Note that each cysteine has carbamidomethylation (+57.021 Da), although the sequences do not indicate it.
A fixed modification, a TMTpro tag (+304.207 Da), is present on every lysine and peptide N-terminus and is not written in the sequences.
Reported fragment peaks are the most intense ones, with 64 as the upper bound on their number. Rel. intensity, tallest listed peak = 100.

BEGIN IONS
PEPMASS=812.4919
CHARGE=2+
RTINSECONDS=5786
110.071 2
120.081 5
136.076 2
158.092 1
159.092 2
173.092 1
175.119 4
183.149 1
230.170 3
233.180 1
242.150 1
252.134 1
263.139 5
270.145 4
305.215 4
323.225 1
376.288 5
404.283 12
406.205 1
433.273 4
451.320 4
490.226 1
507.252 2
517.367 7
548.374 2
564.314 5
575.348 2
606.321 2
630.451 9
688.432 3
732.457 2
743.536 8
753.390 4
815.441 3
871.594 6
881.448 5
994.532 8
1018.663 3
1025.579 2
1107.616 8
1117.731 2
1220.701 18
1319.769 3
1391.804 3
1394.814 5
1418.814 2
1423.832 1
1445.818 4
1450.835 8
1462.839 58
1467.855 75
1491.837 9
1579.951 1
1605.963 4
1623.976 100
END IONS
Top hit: VLLLQFVTGSSR
Estimated confidence: firm
Molecular formula: C68[13C]7H127N17[15N]2O20; Theoretical neutral mass: 1622.9680 Da; Mass error: +0.7 ppm; Bonds covered: 9 of 11; Measured neutral mass: 1622.969 Da
Identified fragments:
y1 175.119
y4 406.205
y5 507.252
y6 606.321
y7 753.390
y8 881.448
y9 994.532
y10 1107.616
y11 1220.701
b1 404.283
b2 517.367
b3 630.451
b4 743.536
b5 871.594
b6 1018.663
b7 1117.731
y1-NH3 158.092
y5-NH3 490.226
a1 376.288
precursor 1623.976
imm F 120.081
cleaved tag 305.215

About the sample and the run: The sample was sourced from Rattus norvegicus. The sample: material: hippocampus; time: young adult (8 weeks old at start); tmt mix: ethanol gavage and water gavage rats; fraction: 13. The peptides result from digestion with trypsin. Tandem mass spectra were obtained on Q Exactive HF.